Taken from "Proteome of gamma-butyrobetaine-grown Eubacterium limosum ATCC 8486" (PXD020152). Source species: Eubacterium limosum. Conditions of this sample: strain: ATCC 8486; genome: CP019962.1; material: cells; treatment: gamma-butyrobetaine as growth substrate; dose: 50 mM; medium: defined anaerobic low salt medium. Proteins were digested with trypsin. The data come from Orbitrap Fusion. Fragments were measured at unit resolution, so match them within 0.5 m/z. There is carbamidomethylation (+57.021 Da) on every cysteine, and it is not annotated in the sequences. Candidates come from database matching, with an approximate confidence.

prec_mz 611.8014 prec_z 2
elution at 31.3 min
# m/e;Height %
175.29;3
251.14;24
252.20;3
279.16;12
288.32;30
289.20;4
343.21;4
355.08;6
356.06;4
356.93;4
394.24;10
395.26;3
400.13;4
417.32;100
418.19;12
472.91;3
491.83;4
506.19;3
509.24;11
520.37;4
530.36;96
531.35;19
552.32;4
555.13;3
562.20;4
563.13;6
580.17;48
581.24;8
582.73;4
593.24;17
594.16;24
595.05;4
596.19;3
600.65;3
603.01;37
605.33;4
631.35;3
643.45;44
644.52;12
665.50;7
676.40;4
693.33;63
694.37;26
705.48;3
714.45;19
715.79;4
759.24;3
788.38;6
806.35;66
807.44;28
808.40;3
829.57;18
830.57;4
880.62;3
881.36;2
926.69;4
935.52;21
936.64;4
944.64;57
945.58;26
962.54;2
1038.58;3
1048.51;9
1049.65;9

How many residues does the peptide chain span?
10 residues long.

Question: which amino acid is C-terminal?
R, arginine.

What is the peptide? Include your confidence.
DYDDALIELR
ID confidence: high

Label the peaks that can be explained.
* 417.32 = y3
* 530.36 = y4
* 806.35 = b7
* 693.33 = b6
* 944.64 = y8
* 580.17 = b5
* 643.45 = y5
* 603.01 = precursor-18(2+)
* 288.32 = y2
* 807.44 = b7 13C
* 945.58 = y8 13C
* 694.37 = b6 13C
* 251.14 = a2
* 935.52 = b8
* 531.35 = y4 13C
* 714.45 = y6
* 829.57 = y7
* 279.16 = b2
* 644.52 = y5 13C
* 418.19 = y3 13C
* 509.24 = b4
* 394.24 = b3
* 1048.51 = b9
* 581.24 = b5 13C
* 788.38 = b7-18
* 936.64 = b8 13C
* 562.20 = b5-18
* 830.57 = y7 13C
* 472.91 = y8(2+)
* 395.26 = b3 13C
* 175.29 = y1

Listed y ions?
y1, y2, y3, y4, y5, y6, y7 and y8.

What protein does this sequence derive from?
EFR1 family ferrodoxin (PTZ04_07515, A0ABT5UME7), residues 98 to 107; it is shared, with other genes numbering 2.

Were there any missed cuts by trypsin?
Missed sites: 0.

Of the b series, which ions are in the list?
b2, b3, b4, b5, b6, b7, b8 and b9.